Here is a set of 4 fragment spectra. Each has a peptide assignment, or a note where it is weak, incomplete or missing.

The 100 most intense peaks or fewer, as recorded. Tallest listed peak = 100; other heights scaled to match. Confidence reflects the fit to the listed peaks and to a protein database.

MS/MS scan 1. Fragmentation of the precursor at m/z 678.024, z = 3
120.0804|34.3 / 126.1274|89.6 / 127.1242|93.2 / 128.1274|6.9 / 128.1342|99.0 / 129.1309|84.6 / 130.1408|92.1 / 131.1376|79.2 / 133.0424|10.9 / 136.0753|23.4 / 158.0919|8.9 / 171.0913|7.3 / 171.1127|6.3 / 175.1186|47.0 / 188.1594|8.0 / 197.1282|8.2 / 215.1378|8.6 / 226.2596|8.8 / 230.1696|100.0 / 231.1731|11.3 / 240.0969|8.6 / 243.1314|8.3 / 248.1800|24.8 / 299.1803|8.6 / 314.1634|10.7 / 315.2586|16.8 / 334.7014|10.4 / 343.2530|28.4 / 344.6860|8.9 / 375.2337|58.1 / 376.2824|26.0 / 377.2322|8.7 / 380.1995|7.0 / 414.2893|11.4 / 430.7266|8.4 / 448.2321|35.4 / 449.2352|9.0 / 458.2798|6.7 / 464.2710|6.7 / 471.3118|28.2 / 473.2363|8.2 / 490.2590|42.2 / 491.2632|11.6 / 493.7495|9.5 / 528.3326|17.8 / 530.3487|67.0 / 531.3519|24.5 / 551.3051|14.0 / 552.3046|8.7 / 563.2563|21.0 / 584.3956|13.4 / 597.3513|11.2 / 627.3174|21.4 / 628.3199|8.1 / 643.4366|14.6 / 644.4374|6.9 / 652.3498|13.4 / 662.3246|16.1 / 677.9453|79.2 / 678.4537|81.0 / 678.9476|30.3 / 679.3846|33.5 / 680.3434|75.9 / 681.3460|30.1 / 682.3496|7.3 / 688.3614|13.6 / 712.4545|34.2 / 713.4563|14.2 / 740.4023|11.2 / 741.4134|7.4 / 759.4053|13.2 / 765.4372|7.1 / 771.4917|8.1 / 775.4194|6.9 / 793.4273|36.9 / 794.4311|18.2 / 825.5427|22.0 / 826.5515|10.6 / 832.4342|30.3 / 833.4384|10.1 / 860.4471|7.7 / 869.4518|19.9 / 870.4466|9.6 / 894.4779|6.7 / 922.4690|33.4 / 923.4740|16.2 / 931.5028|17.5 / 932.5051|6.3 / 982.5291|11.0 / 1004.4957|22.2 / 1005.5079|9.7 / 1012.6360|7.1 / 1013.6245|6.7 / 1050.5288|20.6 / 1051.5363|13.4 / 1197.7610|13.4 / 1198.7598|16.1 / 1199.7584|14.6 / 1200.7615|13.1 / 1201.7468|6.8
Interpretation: [TMT6plex]-FSSELEQIELHN[Deamidated]SIR
Estimated confidence: 0.99
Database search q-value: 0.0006
Residues the ladder does not order: F1-S2, S13-I14
Marked peaks: 120.0804 (imm(F)), 126.1274 (reporter ion), 127.1242 (reporter ion), 128.1274 (reporter ion), 128.1342 (reporter ion), 129.1309 (reporter ion), 130.1408 (reporter ion), 131.1376 (reporter ion), 158.0919 (y1-17), 175.1186 (y1), 230.1696 (tag ion), 231.1731 (tag ion M+1), 314.1634 (y5^2), 375.2337 (y3), 464.2710 (b2), 473.2363 (y4-17), 490.2590 (y4), 491.2632 (y4 M+1), 551.3051 (b3), 552.3046 (b3 M+1), 627.3174 (y5), 628.3199 (y5 M+1), 652.3498 (a4), 680.3434 (b4), 681.3460 (b4 M+1), 682.3496 (b4 M+2), 740.4023 (y6), 765.4372 (a5), 775.4194 (b5-18), 793.4273 (b5), 794.4311 (b5 M+1), 869.4518 (y7), 894.4779 (a6), 922.4690 (b6), 923.4740 (b6 M+1), 982.5291 (y8), 1050.5288 (b7), 1051.5363 (b7 M+1)

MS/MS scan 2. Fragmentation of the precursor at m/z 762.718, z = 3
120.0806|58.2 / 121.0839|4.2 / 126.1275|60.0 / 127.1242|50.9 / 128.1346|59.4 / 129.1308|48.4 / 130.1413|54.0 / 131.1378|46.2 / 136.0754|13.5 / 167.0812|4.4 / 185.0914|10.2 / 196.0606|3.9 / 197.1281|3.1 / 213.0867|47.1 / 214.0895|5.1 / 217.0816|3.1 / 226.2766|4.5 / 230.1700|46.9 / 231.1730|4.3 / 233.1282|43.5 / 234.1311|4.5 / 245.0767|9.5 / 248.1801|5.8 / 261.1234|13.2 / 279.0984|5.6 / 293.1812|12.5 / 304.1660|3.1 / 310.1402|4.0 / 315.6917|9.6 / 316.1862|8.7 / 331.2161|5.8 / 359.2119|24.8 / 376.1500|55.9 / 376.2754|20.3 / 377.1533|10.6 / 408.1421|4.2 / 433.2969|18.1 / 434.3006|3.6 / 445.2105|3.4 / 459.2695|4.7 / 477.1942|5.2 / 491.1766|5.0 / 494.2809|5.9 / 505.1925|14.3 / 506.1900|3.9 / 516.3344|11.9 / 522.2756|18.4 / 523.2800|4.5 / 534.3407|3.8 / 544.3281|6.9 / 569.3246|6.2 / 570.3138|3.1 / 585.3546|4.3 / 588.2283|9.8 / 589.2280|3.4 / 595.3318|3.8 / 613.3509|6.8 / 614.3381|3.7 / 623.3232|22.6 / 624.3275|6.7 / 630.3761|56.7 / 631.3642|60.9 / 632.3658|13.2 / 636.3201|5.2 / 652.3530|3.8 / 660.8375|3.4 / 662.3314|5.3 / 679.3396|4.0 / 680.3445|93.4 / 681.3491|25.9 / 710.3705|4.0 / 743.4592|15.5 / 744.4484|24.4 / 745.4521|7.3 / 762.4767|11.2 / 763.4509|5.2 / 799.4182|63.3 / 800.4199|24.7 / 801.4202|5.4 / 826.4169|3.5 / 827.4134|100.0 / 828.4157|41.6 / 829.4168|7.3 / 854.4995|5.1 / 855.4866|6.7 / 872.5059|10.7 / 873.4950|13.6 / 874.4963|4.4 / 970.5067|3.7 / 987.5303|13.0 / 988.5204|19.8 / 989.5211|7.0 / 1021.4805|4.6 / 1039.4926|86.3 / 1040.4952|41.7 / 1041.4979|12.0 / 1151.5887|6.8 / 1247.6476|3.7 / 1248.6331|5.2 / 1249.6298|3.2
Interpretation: no reliable match

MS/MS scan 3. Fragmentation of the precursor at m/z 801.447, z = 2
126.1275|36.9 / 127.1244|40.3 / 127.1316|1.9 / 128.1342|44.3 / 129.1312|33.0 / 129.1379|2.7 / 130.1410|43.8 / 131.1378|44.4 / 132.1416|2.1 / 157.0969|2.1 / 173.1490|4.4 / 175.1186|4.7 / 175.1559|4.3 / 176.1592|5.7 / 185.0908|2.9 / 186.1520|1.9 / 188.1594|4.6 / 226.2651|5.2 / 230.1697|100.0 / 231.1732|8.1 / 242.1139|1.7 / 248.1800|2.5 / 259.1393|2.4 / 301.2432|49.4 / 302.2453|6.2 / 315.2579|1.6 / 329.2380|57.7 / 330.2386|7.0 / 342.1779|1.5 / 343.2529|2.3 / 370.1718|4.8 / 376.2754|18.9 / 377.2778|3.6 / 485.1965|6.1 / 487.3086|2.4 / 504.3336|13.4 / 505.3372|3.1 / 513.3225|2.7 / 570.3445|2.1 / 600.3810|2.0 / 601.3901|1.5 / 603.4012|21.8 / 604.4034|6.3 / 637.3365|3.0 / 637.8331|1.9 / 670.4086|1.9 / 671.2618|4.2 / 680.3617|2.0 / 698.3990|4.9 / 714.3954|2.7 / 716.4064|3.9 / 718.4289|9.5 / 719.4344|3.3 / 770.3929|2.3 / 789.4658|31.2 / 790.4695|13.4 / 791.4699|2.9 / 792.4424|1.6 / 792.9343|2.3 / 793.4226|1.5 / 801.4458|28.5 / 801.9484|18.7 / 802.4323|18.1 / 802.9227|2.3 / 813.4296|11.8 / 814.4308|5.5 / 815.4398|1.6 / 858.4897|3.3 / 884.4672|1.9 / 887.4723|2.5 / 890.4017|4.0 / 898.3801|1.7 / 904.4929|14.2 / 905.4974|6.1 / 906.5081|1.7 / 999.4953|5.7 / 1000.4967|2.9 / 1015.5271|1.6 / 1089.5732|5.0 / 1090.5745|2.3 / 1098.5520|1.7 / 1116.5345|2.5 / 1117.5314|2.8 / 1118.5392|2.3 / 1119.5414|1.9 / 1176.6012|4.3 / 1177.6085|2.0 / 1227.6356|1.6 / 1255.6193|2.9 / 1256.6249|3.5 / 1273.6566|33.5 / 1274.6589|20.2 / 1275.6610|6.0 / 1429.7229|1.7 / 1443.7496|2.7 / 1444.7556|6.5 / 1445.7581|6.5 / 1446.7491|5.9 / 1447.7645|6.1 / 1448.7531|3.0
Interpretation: [TMT6plex]-VPSGQN[Deamidated]ADVQK[TMT6plex]
Estimated confidence: 0.99
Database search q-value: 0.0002
Residues the ladder does not order: none
Marked peaks: 126.1275 (reporter ion), 127.1244 (reporter ion), 127.1316 (reporter ion), 128.1342 (reporter ion), 129.1312 (reporter ion), 129.1379 (reporter ion), 130.1410 (reporter ion), 131.1378 (reporter ion), 132.1416 (reporter ion M+1), 157.0969 (internal-PS-28), 185.0908 (internal-PS), 230.1697 (tag ion), 231.1732 (tag ion M+1), 242.1139 (internal-PSG), 301.2432 (a1), 302.2453 (a1 M+1), 329.2380 (b1), 330.2386 (b1 M+1), 370.1718 (internal-PSGQ), 376.2754 (y1), 377.2778 (y1 M+1), 485.1965 (internal-PSGQN[Deamidated]), 487.3086 (y2-17), 504.3336 (y2), 505.3372 (y2 M+1), 513.3225 (b3), 570.3445 (b4), 603.4012 (y3), 604.4034 (y3 M+1), 637.3365 (y10^2), 637.8331 (y10^2 M+1), 670.4086 (a5), 698.3990 (b5), 718.4289 (y4), 719.4344 (y4 M+1), 789.4658 (y5), 790.4695 (y5 M+1), 791.4699 (y5 M+2), 792.4424 (precursor-18^2), 792.9343 (precursor-17^2), 801.4458 (precursor^2), 801.9484 (precursor^2 M+1), 813.4296 (b6), 814.4308 (b6 M+1), 815.4398 (b6 M+2), 884.4672 (b7), 887.4723 (y6-17), 904.4929 (y6), 905.4974 (y6 M+1), 906.5081 (y6 M+2), 999.4953 (b8), 1000.4967 (b8 M+1), 1015.5271 (y7-17), 1089.5732 (y8), 1090.5745 (y8 M+1), 1098.5520 (b9), 1176.6012 (y9), 1177.6085 (y9 M+1), 1256.6249 (y10-17), 1273.6566 (y10), 1274.6589 (y10 M+1), 1275.6610 (y10 M+2)

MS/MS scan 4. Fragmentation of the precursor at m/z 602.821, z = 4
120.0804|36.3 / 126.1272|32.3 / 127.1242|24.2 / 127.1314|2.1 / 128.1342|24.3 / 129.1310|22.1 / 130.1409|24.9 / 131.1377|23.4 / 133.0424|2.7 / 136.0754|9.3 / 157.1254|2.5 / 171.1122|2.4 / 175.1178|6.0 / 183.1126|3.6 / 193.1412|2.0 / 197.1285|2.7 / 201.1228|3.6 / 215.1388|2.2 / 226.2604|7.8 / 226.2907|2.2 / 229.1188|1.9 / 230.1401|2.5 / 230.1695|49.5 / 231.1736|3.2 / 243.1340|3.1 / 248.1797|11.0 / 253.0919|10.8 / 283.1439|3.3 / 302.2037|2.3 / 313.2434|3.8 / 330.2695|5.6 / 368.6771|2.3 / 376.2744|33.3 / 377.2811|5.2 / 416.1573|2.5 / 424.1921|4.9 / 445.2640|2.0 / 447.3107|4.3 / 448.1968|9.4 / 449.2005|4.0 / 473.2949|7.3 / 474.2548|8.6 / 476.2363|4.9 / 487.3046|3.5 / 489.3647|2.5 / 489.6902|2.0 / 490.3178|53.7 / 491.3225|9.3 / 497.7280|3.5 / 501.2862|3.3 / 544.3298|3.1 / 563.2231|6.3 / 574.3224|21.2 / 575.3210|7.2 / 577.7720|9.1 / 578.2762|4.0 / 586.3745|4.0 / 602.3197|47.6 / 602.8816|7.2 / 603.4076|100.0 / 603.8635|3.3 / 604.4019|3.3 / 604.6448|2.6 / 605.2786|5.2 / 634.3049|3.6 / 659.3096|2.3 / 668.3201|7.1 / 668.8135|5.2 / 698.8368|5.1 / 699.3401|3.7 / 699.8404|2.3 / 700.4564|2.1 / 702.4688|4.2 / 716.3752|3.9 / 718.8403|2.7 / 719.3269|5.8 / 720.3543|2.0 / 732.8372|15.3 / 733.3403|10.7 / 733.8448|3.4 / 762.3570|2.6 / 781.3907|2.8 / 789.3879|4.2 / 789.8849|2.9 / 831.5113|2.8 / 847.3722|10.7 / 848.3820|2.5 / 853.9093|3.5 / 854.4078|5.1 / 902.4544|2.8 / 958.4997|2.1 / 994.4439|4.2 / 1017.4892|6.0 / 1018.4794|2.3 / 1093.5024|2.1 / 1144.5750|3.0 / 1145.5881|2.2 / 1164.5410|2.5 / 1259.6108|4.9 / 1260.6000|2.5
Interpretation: FYHDWNDK[TMT6plex]EIEVLNK[TMT6plex]
Estimated confidence: 0.99
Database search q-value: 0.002
Residues the ladder does not order: F1-H3, W5-D7
Marked peaks: 120.0804 (imm(F)), 126.1272 (reporter ion), 127.1242 (reporter ion), 127.1314 (reporter ion), 128.1342 (reporter ion), 129.1310 (reporter ion), 130.1409 (reporter ion), 131.1377 (reporter ion), 136.0754 (imm(Y)), 230.1695 (tag ion), 231.1736 (tag ion M+1), 283.1439 (a2), 302.2037 (y3^2), 376.2744 (y1), 377.2811 (y1 M+1), 416.1573 (internal-YHD), 448.1968 (b3), 449.2005 (b3 M+1), 473.2949 (y2-17), 489.6902 (b7^2), 490.3178 (y2), 491.3225 (y2 M+1), 563.2231 (b4), 586.3745 (y3-17), 659.3096 (b8-18^2), 668.3201 (b8^2), 702.4688 (y4), 716.3752 (internal-NDK[TMT6plex]E), 732.8372 (b9^2), 733.3403 (b9^2 M+1), 733.8448 (b9^2 M+2), 789.3879 (b10^2), 789.8849 (b10^2 M+1), 831.5113 (y5), 853.9093 (b11^2), 854.4078 (b11^2 M+1)

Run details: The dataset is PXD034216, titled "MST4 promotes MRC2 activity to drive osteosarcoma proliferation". The biological source of the sample is Homo sapiens. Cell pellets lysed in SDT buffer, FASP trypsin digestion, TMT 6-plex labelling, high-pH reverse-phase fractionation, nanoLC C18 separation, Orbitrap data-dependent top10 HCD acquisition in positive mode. Digestion enzyme: trypsin. Instrument: Orbitrap Fusion, HCD.